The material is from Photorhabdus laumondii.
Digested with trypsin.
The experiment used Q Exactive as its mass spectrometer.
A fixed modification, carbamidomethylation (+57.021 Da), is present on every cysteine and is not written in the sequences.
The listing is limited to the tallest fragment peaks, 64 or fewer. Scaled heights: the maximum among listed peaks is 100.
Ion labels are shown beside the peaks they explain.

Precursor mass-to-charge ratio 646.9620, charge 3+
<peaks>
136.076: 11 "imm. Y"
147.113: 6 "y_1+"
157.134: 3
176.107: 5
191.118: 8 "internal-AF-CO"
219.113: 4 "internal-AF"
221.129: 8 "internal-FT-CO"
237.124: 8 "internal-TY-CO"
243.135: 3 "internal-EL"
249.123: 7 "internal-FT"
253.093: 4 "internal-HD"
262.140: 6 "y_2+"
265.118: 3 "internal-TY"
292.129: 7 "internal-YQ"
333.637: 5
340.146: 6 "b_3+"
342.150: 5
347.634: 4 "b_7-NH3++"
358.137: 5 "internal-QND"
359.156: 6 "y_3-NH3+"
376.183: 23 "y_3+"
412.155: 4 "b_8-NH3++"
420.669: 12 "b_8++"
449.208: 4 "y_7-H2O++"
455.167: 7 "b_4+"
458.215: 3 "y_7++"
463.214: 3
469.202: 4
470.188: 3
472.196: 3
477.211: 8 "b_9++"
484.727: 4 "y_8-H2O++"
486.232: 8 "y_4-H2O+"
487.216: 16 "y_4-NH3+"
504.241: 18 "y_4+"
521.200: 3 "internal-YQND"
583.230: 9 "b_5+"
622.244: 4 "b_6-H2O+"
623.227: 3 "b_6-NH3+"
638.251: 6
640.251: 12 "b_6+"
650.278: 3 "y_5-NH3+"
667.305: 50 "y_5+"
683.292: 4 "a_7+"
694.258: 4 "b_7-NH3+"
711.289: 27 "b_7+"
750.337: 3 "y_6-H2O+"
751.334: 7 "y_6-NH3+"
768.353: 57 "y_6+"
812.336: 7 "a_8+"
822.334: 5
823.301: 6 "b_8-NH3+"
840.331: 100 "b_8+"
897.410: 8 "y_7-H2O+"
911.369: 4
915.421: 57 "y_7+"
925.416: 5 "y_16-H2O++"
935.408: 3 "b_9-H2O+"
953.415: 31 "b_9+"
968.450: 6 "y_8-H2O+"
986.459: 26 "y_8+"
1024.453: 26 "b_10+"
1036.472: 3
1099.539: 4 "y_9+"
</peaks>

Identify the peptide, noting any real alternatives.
{"AMHDQGAELAFTYQNDK": "99%"}

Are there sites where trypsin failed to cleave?
No.

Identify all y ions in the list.
y1, y2, y3, y4, y5, y6, y7, y8 and y9.